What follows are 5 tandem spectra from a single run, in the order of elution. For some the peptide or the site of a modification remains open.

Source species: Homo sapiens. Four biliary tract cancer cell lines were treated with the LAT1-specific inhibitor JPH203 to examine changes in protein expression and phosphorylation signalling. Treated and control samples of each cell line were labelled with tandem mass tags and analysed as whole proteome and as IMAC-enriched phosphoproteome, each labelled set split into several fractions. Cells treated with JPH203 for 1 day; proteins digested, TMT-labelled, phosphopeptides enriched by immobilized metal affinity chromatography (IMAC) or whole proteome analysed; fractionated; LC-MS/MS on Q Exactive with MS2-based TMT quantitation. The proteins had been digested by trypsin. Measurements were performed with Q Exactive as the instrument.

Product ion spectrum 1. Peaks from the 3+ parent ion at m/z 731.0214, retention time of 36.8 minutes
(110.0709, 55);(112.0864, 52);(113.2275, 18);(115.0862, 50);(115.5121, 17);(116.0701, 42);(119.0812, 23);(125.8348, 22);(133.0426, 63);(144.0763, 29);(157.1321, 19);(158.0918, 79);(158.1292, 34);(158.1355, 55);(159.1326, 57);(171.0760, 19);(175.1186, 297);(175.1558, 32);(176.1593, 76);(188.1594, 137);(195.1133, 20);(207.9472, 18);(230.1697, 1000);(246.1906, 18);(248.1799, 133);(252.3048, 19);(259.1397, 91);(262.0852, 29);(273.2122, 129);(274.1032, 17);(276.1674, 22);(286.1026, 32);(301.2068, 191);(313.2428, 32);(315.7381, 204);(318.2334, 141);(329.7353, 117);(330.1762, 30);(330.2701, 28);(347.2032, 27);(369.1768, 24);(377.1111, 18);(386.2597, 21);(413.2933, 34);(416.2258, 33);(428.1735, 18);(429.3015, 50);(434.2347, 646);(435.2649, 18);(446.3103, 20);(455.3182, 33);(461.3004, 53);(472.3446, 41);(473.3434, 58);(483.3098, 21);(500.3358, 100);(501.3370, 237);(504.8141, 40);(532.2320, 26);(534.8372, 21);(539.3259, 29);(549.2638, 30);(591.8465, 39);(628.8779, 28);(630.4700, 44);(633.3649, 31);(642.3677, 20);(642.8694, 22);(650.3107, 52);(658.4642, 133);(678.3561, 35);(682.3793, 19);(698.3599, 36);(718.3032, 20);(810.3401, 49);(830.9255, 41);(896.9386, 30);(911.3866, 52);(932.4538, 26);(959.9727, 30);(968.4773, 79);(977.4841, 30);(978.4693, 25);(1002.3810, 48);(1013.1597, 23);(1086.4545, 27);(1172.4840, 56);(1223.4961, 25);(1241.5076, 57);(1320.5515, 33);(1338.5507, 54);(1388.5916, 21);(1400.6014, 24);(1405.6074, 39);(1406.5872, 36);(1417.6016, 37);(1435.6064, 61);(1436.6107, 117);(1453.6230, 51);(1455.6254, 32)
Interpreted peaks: 112.0864: immonium R-NH3, 133.0426: immonium C(cam), 158.0918: y1-NH3, 175.1186: y1, 230.1697: tag ion, 259.1397: y2-NH3, 273.2122: a1, 274.1032: int DSA, 276.1674: y2, 301.2068: b1, 329.7353: b2(2+), 330.1762: y3-NH3, 347.2032: y3, 377.1111: int C[Carbamidomethyl]TD, 416.2258: y4-H2O, 434.2347: y4, 461.3004: b5-H3PO4(2+), 504.8141: b6-H3PO4(2+), 532.2320: y5-NH3, 549.2638: y5, 591.8465: b8-H3PO4(2+), 630.4700: a2, 642.3677: b9-H3PO4(2+), 642.8694: b9-H3PO4(2+)+i, 650.3107: y6, 658.4642: b2, 698.3599: p-H3PO4(3+), 718.3032: y14-H3PO4(2+), 810.3401: y7, 896.9386: y15-H3PO4(2+), 911.3866: y8, 959.9727: b15-H3PO4(2+), 1172.4840: y11, 1241.5076: y12-H3PO4, 1338.5507: y13-H3PO4, 1435.6064: y14-H3PO4
First choice: [TMT6plex]-AK[TMT6plex]PPS[Phospho]SSSTC[Carbamidomethyl]TDSATR - 98%
Formula: C80[13C]8H150N23[15N]2O35PS
Intensity explained: 56%
Protein: Dysbindin (DTNBP1, Q96EV8)
Residues: 293-308

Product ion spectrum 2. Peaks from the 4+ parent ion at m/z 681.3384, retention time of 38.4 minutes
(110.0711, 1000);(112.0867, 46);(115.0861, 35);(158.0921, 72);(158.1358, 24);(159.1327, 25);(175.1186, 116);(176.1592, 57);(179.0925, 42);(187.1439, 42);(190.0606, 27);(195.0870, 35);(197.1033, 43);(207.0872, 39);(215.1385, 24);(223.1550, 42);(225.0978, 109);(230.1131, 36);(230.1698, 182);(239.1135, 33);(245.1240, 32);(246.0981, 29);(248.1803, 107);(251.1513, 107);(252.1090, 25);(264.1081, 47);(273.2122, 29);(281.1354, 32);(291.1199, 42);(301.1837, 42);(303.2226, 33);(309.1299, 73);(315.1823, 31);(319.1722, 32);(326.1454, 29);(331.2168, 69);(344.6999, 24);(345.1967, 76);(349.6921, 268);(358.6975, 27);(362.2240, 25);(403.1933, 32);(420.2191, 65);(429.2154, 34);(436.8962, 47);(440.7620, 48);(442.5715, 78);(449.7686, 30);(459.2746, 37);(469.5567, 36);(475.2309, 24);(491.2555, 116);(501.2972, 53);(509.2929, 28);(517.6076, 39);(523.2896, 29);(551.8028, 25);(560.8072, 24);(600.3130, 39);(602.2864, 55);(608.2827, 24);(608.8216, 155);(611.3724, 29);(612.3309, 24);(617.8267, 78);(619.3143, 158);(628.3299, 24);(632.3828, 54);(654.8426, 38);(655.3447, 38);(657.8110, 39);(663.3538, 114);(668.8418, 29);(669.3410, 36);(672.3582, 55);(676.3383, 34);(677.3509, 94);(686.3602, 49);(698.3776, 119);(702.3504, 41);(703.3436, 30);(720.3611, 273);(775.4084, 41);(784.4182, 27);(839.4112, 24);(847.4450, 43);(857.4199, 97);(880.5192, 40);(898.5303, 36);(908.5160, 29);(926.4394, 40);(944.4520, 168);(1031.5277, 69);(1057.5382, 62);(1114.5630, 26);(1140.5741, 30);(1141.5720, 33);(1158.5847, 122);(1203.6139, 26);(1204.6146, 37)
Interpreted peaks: 110.0711: immonium H, 112.0867: immonium R-NH3, 158.0921: y1-NH3, 175.1186: y1, 187.1439: int IT-CO, 195.0870: int HG, 197.1033: int SH-CO, 207.0872: int SH-H2O, 215.1385: int IT, 225.0978: int SH, 230.1131: int TQ, 230.1698: tag ion, 239.1135: int HT, 245.1240: y2-NH3, 251.1513: b2(2+), 252.1090: int NH, 309.1299: int HGN, 315.1823: b3(2+), 319.1722: y3, 326.1454: int SHT, 345.1967: b1, 349.6921: b4-H3PO4(2+), 403.1933: y4-NH3, 420.2191: y4, 429.2154: y8(2+), 491.2555: y5, 501.2972: b2, 523.2896: b7-H3PO4(2+), 551.8028: b8-H3PO4(2+), 602.2864: y6-NH3, 608.8216: b9-H3PO4(2+), 612.3309: b3-NH3, 619.3143: y6, 657.8110: b9(2+), 677.3509: b10-H3PO4(2+), 698.3776: b4-H3PO4, 702.3504: y7-H2O, 720.3611: y7, 784.4182: b12-H3PO4(2+), 839.4112: y8-H2O, 857.4199: y8, 908.5160: b6-H3PO4, 926.4394: y9-H2O, 944.4520: y9, 1057.5382: y10, 1140.5741: y11-H2O, 1141.5720: y11-H2O+i, 1158.5847: y11
First choice: [TMT6plex]-DRQS[Phospho]PLHGNHITISHTQATGSR - 99%
Formula: C107[13C]4H182N38[15N]O39P
Intensity explained: 67%
Protein: Glucocorticoid-induced transcript 1 protein (GLCCI1, Q86VQ1)
Residues: 255-276

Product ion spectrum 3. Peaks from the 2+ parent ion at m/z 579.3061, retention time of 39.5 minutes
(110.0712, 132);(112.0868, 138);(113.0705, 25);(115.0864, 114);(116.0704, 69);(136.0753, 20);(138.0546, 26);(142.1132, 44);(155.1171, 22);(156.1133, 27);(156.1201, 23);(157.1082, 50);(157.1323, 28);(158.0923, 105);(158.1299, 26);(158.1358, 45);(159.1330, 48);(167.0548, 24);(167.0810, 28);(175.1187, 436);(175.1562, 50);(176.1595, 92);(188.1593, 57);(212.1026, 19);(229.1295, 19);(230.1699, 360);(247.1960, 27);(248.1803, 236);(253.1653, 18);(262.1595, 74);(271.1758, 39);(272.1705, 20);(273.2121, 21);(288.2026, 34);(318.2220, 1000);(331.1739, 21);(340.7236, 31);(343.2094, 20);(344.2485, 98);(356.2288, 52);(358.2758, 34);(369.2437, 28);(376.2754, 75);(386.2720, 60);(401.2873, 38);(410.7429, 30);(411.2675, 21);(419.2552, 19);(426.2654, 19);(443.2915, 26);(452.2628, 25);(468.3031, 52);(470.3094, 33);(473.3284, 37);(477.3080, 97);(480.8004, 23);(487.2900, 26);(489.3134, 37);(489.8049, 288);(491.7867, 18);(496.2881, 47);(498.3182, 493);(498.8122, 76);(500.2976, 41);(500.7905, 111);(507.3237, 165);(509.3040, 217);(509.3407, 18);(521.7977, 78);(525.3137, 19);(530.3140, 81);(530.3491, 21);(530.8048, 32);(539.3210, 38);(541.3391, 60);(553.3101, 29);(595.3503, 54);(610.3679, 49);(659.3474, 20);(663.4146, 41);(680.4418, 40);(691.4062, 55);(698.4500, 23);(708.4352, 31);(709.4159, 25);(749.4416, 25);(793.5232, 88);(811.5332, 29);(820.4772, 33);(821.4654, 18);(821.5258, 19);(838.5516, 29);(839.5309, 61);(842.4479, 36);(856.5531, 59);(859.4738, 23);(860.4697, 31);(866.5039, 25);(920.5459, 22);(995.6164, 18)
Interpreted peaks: 112.0868: immonium R-NH3, 157.1082: y1-H2O, 158.0923: y1-NH3, 175.1187: y1, 230.1699: tag ion, 271.1758: y2-NH3, 288.2026: y2, 358.2758: a1, 386.2720: b1, 401.2873: y3, 426.2654: b2-NH3, 443.2915: b2, 470.3094: y4-H3PO4, 530.3140: p-H3PO4(2+), 659.3474: b4-H3PO4
First choice: [TMT6plex]-RGM[Oxidation]S[Phospho]ILR - 90%
Formula: C42[13C]4H86N14[15N]O15PS
Intensity explained: 21%
Protein: Cerebellar degeneration-related protein 2-like (CDR2L, Q86X02)
Residues: 348-354

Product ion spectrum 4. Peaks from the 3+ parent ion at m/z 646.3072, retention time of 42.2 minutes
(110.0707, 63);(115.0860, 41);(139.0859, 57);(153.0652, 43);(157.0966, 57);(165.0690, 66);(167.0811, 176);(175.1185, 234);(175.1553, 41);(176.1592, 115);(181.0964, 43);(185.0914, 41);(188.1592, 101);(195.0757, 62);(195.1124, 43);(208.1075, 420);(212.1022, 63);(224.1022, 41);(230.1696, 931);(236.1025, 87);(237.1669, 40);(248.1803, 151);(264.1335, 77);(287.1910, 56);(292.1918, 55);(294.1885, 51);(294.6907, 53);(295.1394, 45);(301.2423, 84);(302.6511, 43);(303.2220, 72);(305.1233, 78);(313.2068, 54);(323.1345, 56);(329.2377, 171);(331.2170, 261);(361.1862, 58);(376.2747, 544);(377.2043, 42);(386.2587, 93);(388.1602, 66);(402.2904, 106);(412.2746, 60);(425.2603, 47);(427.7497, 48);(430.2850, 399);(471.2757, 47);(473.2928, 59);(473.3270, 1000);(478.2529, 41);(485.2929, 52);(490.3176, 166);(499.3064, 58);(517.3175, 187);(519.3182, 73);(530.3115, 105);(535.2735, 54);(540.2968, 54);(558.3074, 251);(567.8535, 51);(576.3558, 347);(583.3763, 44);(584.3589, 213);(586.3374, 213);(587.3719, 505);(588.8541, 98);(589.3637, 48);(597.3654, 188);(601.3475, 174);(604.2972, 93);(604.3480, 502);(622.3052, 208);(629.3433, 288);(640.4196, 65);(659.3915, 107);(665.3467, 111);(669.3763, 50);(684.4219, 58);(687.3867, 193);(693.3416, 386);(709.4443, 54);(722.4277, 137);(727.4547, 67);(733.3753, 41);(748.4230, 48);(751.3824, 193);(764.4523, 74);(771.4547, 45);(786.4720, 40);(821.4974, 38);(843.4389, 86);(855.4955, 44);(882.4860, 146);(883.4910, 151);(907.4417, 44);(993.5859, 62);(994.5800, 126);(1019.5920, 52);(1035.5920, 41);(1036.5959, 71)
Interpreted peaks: 230.1696: tag ion, 237.1669: y2(2+), 301.2423: a1, 329.2377: b1, 376.2747: y1, 402.2904: a2, 412.2746: b2-H2O, 430.2850: b2, 473.3270: y2, 499.3064: b3-H2O, 517.3175: b3, 576.3558: a4, 583.3763: y3-H2O, 584.3589: y3-NH3, 586.3374: b4-H2O, 604.3480: b4, 684.4219: y4-CH4SO, 687.3867: b5-CH4SO, 733.3753: b5-H2O, 748.4230: y4, 751.3824: b5, 771.4547: y5-CH4SO, 907.4417: b7-H3PO4
First choice: [TMT6plex]-VTSSM[Oxidation]SS[Phospho]PSM[Oxidation]QPK[TMT6plex] - 75%; else [TMT6plex]-VTSSM[Oxidation]S[Phospho]SPSM[Oxidation]QPK[TMT6plex] - 10%; else [TMT6plex]-VTSSM[Oxidation]SSPS[Phospho]M[Oxidation]QPK[TMT6plex] - 10%
Protein: Liprin-alpha-1 (PPFIA1, Q13136)
Residues: 1166-1178

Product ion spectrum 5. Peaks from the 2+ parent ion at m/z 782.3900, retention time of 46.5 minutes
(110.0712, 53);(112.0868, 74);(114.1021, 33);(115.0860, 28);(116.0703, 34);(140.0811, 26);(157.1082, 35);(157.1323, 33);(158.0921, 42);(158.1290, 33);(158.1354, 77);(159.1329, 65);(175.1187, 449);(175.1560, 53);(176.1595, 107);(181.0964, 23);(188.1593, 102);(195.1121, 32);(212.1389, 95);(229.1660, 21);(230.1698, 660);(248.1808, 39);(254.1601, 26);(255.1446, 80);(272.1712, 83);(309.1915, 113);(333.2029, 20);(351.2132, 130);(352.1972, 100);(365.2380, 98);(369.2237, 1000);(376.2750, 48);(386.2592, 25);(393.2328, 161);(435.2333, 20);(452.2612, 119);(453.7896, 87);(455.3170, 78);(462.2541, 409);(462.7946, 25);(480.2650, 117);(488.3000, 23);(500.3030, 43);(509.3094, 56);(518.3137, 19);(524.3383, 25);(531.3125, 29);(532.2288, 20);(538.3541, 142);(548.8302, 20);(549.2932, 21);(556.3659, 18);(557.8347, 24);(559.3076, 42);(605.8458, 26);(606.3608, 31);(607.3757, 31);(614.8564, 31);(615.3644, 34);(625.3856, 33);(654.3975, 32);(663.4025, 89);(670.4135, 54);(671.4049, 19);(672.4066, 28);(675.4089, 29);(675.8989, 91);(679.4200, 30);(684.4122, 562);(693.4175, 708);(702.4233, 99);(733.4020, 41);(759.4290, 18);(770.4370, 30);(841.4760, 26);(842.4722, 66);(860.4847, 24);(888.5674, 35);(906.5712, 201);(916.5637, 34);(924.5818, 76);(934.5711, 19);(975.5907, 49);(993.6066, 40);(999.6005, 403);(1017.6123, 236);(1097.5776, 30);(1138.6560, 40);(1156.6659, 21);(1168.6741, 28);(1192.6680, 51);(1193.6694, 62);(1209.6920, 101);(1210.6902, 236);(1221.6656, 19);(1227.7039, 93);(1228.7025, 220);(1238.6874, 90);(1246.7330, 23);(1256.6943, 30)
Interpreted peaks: 112.0868: immonium R-NH3, 157.1082: y1-H2O, 158.0921: y1-NH3, 175.1187: y1, 230.1698: tag ion, 254.1601: y2-H2O, 255.1446: y2-NH3, 272.1712: y2, 351.2132: y3-H2O, 352.1972: y3-NH3, 365.2380: a1, 369.2237: y3, 393.2328: b1, 452.2612: y4-H3PO4, 453.7896: y6-H3PO4(2+), 462.2541: b2-H3PO4, 532.2288: a2, 549.2932: b5-H3PO4(2+), 559.3076: b3-H3PO4, 733.4020: p-H3PO4(2+), 906.5712: y6-H3PO4, 916.5637: b4-H3PO4, 1097.5776: b5-H3PO4
First choice: [TMT6plex]-YS[Phospho]PK[TMT6plex]T[Phospho]PPR - 99%
Formula: C59[13C]8H110N14[15N]2O22P2
Intensity explained: 41%